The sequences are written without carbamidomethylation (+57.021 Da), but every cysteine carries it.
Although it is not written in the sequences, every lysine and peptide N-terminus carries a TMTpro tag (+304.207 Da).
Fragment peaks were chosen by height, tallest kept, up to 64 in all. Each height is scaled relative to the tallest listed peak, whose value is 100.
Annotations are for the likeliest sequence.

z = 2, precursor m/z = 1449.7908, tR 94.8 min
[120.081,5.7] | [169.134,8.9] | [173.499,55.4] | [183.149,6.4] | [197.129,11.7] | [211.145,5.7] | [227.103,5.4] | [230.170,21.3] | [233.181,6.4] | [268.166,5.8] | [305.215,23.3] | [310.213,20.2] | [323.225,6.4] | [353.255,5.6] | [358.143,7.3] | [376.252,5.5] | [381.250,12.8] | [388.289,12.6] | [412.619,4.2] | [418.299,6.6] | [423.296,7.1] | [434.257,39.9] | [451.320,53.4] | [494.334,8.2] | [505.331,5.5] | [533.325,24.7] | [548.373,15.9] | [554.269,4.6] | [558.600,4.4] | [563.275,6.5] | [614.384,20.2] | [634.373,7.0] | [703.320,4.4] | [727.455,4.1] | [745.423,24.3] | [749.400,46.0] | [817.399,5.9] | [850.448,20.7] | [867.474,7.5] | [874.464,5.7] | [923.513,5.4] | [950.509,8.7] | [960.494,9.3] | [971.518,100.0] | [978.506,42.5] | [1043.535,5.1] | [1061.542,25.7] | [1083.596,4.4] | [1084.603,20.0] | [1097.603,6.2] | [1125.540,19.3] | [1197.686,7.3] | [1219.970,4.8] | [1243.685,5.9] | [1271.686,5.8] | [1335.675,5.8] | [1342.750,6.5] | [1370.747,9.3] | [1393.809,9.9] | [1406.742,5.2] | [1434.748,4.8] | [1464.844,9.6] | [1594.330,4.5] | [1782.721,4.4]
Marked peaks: 451.320 y1, 614.384 y2, 745.423 y3, 874.464 y4, 971.518 y5, 1084.603 y6, 1197.686 y7, 1393.809 y9, 1464.844 y10, 434.257 b1, 533.325 b2, 634.373 b3, 749.400 b4, 850.448 b5, 978.506 b6, 1125.540 b7, 1335.675 b9, 1434.748 b10, 960.494 b6-18, 1061.542 b7-64, 1271.686 b9-64, 1370.747 b10-64, 505.331 a2, 950.509 a6, 169.134 internal PV-28, 183.149 internal PL-28, 197.129 internal PV, 211.145 internal PL, 227.103 internal PE, 268.166 internal VAP, 310.213 internal PLV, 358.143 internal PEM, 381.250 internal PLVA, 423.296 internal PVIL, 305.215 tag ion
Peptide candidates:
1. EVTDTQM(+15.99)PLVAPVILPEMYK (confidence 0.99)
Precursor error: -3.8 ppm | Bonds covered: 17 of 19 | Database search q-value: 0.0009 | Protein: Importin 9 (Ipo9, D4A857) | Residues: 176-195 | Organism: Rattus norvegicus | Observed mass: 2897.567 Da

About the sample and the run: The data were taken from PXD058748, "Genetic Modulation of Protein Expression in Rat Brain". Source species: Rattus norvegicus. Conditions of this sample: material: whole brain. The digesting enzyme was trypsin. MS2 spectra: HCD, acquired on Orbitrap Fusion.